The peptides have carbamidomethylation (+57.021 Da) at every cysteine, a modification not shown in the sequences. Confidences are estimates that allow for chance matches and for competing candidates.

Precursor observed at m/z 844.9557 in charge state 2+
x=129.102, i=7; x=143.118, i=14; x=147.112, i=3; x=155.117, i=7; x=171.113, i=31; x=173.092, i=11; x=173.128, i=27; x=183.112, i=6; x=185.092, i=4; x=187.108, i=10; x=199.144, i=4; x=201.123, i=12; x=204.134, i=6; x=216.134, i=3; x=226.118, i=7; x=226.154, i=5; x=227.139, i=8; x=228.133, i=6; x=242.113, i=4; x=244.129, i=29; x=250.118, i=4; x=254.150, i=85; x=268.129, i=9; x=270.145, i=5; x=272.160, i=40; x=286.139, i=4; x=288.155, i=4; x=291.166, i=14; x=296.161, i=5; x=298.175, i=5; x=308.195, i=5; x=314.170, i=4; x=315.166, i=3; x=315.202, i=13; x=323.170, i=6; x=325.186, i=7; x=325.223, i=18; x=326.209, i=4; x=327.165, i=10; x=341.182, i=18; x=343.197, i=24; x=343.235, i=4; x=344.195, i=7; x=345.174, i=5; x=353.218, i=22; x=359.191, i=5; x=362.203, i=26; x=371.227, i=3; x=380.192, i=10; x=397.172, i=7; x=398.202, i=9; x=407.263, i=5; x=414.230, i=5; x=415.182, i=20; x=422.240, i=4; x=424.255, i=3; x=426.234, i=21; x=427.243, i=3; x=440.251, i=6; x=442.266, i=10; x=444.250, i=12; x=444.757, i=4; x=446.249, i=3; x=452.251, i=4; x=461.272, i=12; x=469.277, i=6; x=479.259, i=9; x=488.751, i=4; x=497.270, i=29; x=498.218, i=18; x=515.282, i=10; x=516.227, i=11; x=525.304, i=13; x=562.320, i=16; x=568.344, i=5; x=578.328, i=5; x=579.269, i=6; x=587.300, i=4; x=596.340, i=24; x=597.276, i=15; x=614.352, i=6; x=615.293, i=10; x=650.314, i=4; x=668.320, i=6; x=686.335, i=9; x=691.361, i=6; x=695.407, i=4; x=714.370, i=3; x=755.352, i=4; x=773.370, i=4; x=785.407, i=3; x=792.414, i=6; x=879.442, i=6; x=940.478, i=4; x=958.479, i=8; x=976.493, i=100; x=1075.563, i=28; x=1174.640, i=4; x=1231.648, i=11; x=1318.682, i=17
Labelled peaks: 147.11 = y1, 204.13 = y2, 291.17 = y3, 362.20 = y4, 461.27 = y5, 562.32 = y6, 691.36 = y7, 792.41 = y8, 879.44 = y9, 976.49 = y10, 488.75 = y10^2+, 1075.56 = y11, 1174.64 = y12, 1231.65 = y13, 1318.68 = y14, 171.11 = b2, 272.16 = b3, 371.23 = b4, 515.28 = b6, 614.35 = b7, 129.10 = y1-H2O, 187.11 = y2-NH3, 344.20 = y4-H2O, 345.17 = y4-NH3, 958.48 = y10-H2O, 254.15 = b3-H2O, 353.22 = b4-H2O, 440.25 = b5-H2O, 497.27 = b6-H2O, 596.34 = b7-H2O, 695.41 = b8-H2O, 143.12 = a2, 343.24 = a4, 173.09 = internal AT, 173.13 = internal TV-CO, 183.11 = internal TV-H2O, 185.09 = internal PS, 199.14 = internal VV, 201.12 = internal TV, 226.12 = internal VSG-H2O, 244.13 = internal VSG, 268.13 = internal PST-H2O, 270.15 = internal TVS-H2O, 286.14 = internal PST, 288.16 = internal TVS, 315.17 = internal VASG, 343.20 = internal VSGV, 359.19 = internal ATVS, 415.18 = internal PSTE, 516.23 = internal PSTET
Possible identities:
  VATVSGVVPSTETVASGK | 99%
Modifications: none; Elemental formula: C72H125N19O27; Theoretical neutral mass: 1687.8992 Da; Bond coverage: 16 of 17; Residues the ladder does not order: V1-A2

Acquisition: Digestion: trypsin. The instrument was Q Exactive, and the fragmentation method was HCD.